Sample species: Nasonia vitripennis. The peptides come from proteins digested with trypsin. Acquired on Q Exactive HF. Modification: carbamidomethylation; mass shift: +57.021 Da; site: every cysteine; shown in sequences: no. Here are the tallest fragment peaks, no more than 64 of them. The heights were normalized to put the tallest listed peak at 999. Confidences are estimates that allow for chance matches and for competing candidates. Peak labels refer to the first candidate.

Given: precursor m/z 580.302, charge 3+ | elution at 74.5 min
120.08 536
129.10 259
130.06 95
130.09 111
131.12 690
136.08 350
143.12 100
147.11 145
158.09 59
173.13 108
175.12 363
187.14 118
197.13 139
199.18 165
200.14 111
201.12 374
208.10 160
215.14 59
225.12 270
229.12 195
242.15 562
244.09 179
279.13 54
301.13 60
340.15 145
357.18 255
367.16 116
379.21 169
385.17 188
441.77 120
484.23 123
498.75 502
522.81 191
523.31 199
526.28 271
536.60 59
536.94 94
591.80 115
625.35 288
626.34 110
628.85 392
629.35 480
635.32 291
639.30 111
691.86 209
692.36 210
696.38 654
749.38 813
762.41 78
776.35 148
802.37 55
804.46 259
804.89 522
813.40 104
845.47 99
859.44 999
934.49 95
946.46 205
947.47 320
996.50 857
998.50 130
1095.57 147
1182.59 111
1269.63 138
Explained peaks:
| m/z | ion |
|---|---|
| 175.12 | y1+ |
| 379.21 | y3+ |
| 526.28 | y4+ |
| 625.35 | y5+ |
| 696.38 | y6+ |
| 859.44 | y7+ |
| 996.50 | y8+ |
| 498.75 | y8++ |
| 1095.57 | y9+ |
| 591.80 | y10++ |
| 1269.63 | y11+ |
| 635.32 | y11++ |
| 691.86 | y12++ |
| 749.38 | y13++ |
| 813.40 | y14++ |
| 242.15 | b2+ |
| 357.18 | b3+ |
| 158.09 | y1-NH3+ |
| 804.89 | y14-NH3++ |
| 225.12 | b2-NH3+ |
| 340.15 | b3-NH3+ |
| 173.13 | LS-CO internal |
| 201.12 | LS internal |
| 229.12 | DL internal |
| 244.09 | QD internal |
| 301.13 | HY internal |
| 120.08 | immonium F |
| 136.08 | immonium Y |
| 692.36 | y12++ 13C |
Top hit: LQDLSSVHYAVFGFR, probability 99%
Modifications: none; Elemental formula: C81H119N21O22; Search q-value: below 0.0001; From protein: Dolichyl-diphosphooligosaccharide--protein glycosyltransferase subunit 2 (A0A7M7G6W1); Protein's organism: Nasonia vitripennis; Observed mass: 1737.884 Da; Residues the ladder does not order: G13-F14